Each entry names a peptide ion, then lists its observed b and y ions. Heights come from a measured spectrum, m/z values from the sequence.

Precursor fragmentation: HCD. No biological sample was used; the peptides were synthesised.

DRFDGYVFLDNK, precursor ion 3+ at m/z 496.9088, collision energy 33
147.113;11 [y(1)]
245.137;1 [y(4) 2+]
261.156;43 [y(2)]
272.135;3 [b(2)]
296.130;1 [b(5) 2+]
318.671;5 [y(5) 2+]
376.183;39 [y(3)]
419.204;3 [b(3)]
489.267;33 [y(4)]
534.231;19 [b(4)]
591.252;56 [b(5)]
636.335;60 [y(5)]
735.404;9 [y(6)]
754.315;100 [b(6)]
853.384;21 [b(7)]
1000.452;4 [b(8)]

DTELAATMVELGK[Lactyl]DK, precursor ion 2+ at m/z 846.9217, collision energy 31
147.113;65 [y(1)]
217.082;53 [b(2)]
262.140;11 [y(2)]
346.124;76 [b(3)]
459.209;49 [b(4)]
462.256;26 [y(3)]
519.277;45 [y(4)]
582.302;3 [y(10) 2+]
632.361;31 [y(5)]
702.330;17 [b(7)]
716.355;18 [b(13) 2+]
761.404;34 [y(6)]
860.472;27 [y(7)]
991.513;45 [y(8)]
1163.598;100 [y(10)]
1174.566;9 [b(11)]
1234.635;40 [y(11)]
1347.719;5 [y(12)]
1476.761;3 [y(13)]

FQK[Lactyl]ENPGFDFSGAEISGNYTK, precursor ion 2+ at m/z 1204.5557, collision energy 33
147.113;18 [y(1)]
248.160;42 [y(2)]
276.134;66 [b(2)]
411.224;25 [y(3)]
476.250;100 [b(3)]
525.267;13 [y(4)]
582.288;43 [y(5)]
605.293;25 [b(4)]
669.320;87 [y(6)]
685.307;9 [b(11) 2+]
782.404;36 [y(7)]
845.391;10 [y(16) 2+]
911.447;26 [y(8)]
982.484;10 [y(9)]
1039.505;26 [y(10)]
1126.537;39 [y(11)]
1273.606;39 [y(12)]
1388.633;28 [y(13)]
1535.701;12 [y(14)]
1592.723;10 [y(15)]
1689.776;45 [y(16)]

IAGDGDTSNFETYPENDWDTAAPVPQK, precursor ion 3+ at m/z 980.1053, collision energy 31
147.113;6 [y(1)]
185.128;8 [b(2)]
242.150;5 [b(3)]
275.171;5 [y(2)]
284.676;1 [y(5) 2+]
320.195;1 [y(6) 2+]
357.177;3 [b(4)]
372.224;100 [y(3)]
414.198;1 [b(5)]
471.293;5 [y(4)]
529.225;4 [b(6)]
556.790;1 [y(10) 2+]
568.345;29 [y(5)]
630.273;3 [b(7)]
639.382;19 [y(6)]
710.420;8 [y(7)]
717.305;2 [b(8)]
784.373;13 [y(14) 2+]
811.467;13 [y(8)]
831.348;5 [b(9)]
865.905;5 [y(15) 2+]
916.429;1 [y(16) 2+]
926.494;14 [y(9)]
978.416;5 [b(10)]
1107.459;4 [b(11)]
1112.573;7 [y(10)]
1227.600;1 [y(11)]
1291.570;1 [y(23) 2+]
1341.643;4 [y(12)]
1371.570;5 [b(13)]
1470.686;1 [y(13)]
1567.739;8 [y(14)]
1826.735;1 [b(17)]

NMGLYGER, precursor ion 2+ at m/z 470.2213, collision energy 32
175.119;17 [y(1)]
246.091;26 [b(2)]
262.627;1 [y(4) 2+]
303.112;12 [b(3)]
304.162;2 [y(2)]
361.183;18 [y(3)]
413.200;1 [y(7) 2+]
416.196;1 [b(4)]
524.246;33 [y(4)]
579.260;1 [b(5)]
636.281;1 [b(6)]
637.330;16 [y(5)]
694.352;100 [y(6)]
825.392;5 [y(7)]

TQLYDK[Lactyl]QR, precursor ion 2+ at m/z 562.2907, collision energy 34
175.119;35 [y(1)]
230.114;59 [b(2)]
303.178;21 [y(2)]
343.198;8 [b(3)]
391.196;1 [y(5) 2+]
411.206;2 [b(6) 2+]
503.294;24 [y(3)]
511.767;2 [y(7) 2+]
618.321;27 [y(4)]
781.384;65 [y(5)]
821.404;5 [b(6)]
894.468;100 [y(6)]
1022.527;1 [y(7)]

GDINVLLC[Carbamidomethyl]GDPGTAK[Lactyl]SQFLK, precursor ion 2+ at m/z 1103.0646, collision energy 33
147.113;6 [y(1)]
260.197;4 [y(2)]
286.140;12 [b(3)]
400.183;11 [b(4)]
407.265;4 [y(3)]
499.251;31 [b(5)]
535.324;6 [y(4)]
612.335;17 [b(6)]
622.356;18 [y(5)]
725.419;2 [b(7)]
822.472;14 [y(6)]
893.509;9 [y(7)]
942.471;2 [b(9)]
1051.578;5 [y(9)]
1148.631;100 [y(10)]
1263.658;4 [y(11)]
1320.679;15 [y(12)]

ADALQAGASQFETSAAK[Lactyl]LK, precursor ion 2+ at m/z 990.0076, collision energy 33
147.113;16 [y(1)]
187.071;17 [b(2)]
258.108;100 [b(3)]
260.197;17 [y(2)]
371.193;28 [b(4)]
460.313;35 [y(3)]
499.251;21 [b(5)]
531.350;29 [y(4)]
570.288;11 [b(6)]
602.387;24 [y(5)]
627.310;4 [b(7)]
689.419;18 [y(6)]
785.379;5 [b(9)]
790.467;23 [y(7)]
861.457;6 [y(16) 2+]
919.509;27 [y(8)]
1066.578;38 [y(9)]
1194.636;15 [y(10)]
1281.668;50 [y(11)]
1352.706;20 [y(12)]
1409.727;72 [y(13)]
1480.764;59 [y(14)]
1608.823;13 [y(15)]

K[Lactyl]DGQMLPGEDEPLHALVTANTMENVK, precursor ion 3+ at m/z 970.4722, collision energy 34
147.113;45 [y(1)]
187.090;9 [b(3) 2+]
246.181;26 [y(2)]
316.150;100 [b(2)]
360.224;49 [y(3)]
373.172;46 [b(3)]
489.267;64 [y(4)]
501.230;53 [b(4)]
620.307;22 [y(5)]
632.271;37 [b(5)]
714.369;23 [y(13) 2+]
721.355;16 [y(6)]
745.355;15 [b(6)]
819.438;11 [y(15) 2+]
835.398;25 [y(7)]
906.435;21 [y(8)]
1007.483;66 [y(9)]
1028.472;12 [b(9)]
1083.031;98 [y(20) 2+]
1106.551;50 [y(10)]
1139.573;14 [y(21) 2+]
1145.555;9 [b(21) 2+]
1219.635;53 [y(11)]
1290.672;49 [y(12)]
1427.731;29 [y(13)]
1637.868;21 [y(15)]

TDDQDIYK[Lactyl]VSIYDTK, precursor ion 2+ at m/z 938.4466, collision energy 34
147.113;17 [y(1)]
217.082;47 [b(2)]
248.160;74 [y(2)]
332.109;32 [b(3)]
363.187;34 [y(3)]
460.167;15 [b(4)]
526.251;81 [y(4)]
575.194;52 [b(5)]
639.335;26 [y(5)]
688.278;9 [b(6)]
726.367;100 [y(6)]
825.435;57 [y(7)]
851.342;4 [b(7)]
1025.551;51 [y(8)]
1051.458;3 [b(8)]
1188.615;78 [y(9)]
1301.699;57 [y(10)]
1416.726;17 [y(11)]

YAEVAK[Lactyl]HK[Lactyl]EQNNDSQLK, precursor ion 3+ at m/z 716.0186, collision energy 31
147.113;27 [y(1)]
235.108;100 [b(2)]
260.197;17 [y(2)]
364.150;57 [b(3)]
388.255;5 [y(3)]
436.219;3 [b(7) 2+]
463.219;9 [b(4)]
473.733;1 [y(8) 2+]
475.287;35 [y(4)]
538.254;1 [y(9) 2+]
590.314;15 [y(5)]
600.798;1 [b(9) 2+]
638.312;4 [y(10) 2+]
664.828;2 [b(10) 2+]
704.357;19 [y(6)]
706.842;45 [y(11) 2+]
721.849;1 [b(11) 2+]
734.372;3 [b(6)]
778.871;1 [b(12) 2+]
806.900;19 [y(12) 2+]
818.400;18 [y(7)]
836.384;2 [b(13) 2+]
842.418;39 [y(13) 2+]
871.431;3 [b(7)]
891.953;27 [y(14) 2+]
946.459;12 [y(8)]
956.474;46 [y(15) 2+]
991.993;51 [y(16) 2+]
1071.547;2 [b(8)]
1075.501;12 [y(9)]
1200.589;3 [b(9)]
1275.618;19 [y(10)]
1412.676;12 [y(11)]
1556.734;1 [b(12)]
1612.792;1 [y(12)]
1683.830;1 [y(13)]

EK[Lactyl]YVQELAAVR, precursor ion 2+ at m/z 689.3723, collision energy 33
175.119;29 [y(1)]
274.187;5 [y(2)]
330.166;39 [b(2)]
345.224;10 [y(3)]
416.262;18 [y(4)]
493.229;15 [b(3)]
529.346;25 [y(5)]
592.298;2 [b(4)]
658.388;32 [y(6)]
786.447;82 [y(7)]
885.515;61 [y(8)]
1048.579;100 [y(9)]

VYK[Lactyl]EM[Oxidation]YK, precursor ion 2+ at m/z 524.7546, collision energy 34
147.113;16 [y(1)]
263.139;12 [b(2)]
310.176;15 [y(2)]
393.689;12 [y(5) 2+]
457.212;22 [y(3)]
463.255;6 [b(3)]
475.220;31 [y(6) 2+]
586.254;47 [y(4)]
739.333;2 [b(5)]
786.370;100 [y(5)]
949.434;57 [y(6)]